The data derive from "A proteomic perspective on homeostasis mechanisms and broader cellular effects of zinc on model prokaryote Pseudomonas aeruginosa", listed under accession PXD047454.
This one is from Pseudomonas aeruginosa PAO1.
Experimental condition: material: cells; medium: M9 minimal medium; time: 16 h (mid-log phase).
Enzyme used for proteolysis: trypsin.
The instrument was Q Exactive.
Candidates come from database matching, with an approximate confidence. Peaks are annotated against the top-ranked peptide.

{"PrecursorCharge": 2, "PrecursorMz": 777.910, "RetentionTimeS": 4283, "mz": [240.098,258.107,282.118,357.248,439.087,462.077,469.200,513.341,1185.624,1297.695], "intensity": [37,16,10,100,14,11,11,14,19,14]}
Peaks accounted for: 357.248 -> y3; 513.341 -> y5; 1297.695 -> y12; 258.107 -> b2; 240.098 -> b2-18; 469.200 -> b4-17
Best match: EQLDQQTQAGVPLK
Certainty: 60%
Also possible: none of these (40%)